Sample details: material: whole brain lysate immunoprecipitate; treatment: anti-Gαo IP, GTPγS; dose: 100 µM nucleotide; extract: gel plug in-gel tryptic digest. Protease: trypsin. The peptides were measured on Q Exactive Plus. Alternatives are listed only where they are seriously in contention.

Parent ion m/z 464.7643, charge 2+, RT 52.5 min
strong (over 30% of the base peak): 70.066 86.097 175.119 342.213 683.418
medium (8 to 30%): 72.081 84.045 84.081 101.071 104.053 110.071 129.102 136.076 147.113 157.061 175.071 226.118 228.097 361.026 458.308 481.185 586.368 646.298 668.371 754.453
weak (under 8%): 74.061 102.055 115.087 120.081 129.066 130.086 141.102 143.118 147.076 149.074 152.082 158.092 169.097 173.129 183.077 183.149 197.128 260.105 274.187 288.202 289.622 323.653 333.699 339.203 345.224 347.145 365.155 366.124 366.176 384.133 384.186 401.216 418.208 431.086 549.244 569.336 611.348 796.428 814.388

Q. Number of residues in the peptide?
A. Residues: 9.

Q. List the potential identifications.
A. SSAPQLAVR (confidence 0.99)

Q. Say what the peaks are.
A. immonium P 70.066 | immonium V 72.081 | immonium Q-NH3 84.045 | immonium L/I 86.097 | immonium Q 101.071 | AP-CO internal 141.102 | a2+ 147.076 | b2-H2O+ 157.061 | y1-NH3+ 158.092 | AP internal 169.097 | b2+ 175.071 | y1+ 175.119 | PQ internal 226.118 | b3-H2O+ 228.097 | y2+ 274.187 | y6-NH3++ 333.699 | PQL internal 339.203 | y6++ 342.213 | y3+ 345.224 | SAPQ internal 384.186 | y4+ 458.308 | y5-NH3+ 569.336 | y5+ 586.368 | y6+ 683.418 | y7+ 754.453

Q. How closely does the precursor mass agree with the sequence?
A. Error in ppm: +0.3 (calculated m/z 464.7642).

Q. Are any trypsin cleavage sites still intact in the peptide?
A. There are none.

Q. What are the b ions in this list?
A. b2.